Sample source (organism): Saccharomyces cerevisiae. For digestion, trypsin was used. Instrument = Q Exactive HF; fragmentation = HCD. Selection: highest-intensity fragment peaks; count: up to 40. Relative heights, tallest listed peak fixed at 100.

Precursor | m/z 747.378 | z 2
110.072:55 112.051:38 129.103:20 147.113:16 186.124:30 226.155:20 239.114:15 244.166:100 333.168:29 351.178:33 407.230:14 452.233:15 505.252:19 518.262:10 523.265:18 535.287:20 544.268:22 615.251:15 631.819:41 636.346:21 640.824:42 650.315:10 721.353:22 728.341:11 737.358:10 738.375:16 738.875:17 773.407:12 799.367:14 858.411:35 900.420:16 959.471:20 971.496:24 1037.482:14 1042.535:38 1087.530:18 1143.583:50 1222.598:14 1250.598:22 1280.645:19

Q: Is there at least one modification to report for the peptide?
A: No modifications to list.

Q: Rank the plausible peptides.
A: NVHTALHADQYPK
How sure: near certain, 99%
Close rivals: none

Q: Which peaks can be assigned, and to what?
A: 147.113 (y1) | 244.166 (y2) | 407.230 (y3) | 535.287 (y4) | 650.315 (y5) | 721.353 (y6) | 858.411 (y7) | 971.496 (y8) | 1042.535 (y9) | 1143.583 (y10) | 1280.645 (y11) | 640.824 (y11 2+) | 351.178 (b3) | 523.265 (b5) | 636.346 (b6) | 773.407 (b7) | 959.471 (b9) | 1087.530 (b10) | 544.268 (b10 2+) | 1250.598 (b11) | 129.103 (y1-H2O) | 226.155 (y2-H2O) | 518.262 (y4-NH3) | 631.819 (y11-H2O 2+) | 333.168 (b3-H2O) | 505.252 (b5-H2O) | 186.124 (a2) | 1222.598 (a11) | 738.375 (p-H2O 2+) | 239.114 (internal-HT) | 110.072 (imm H) | 738.875 (p-H2O 2+ isotope)

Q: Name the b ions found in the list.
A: b3, b5, b6, b7, b9, b10 and b11.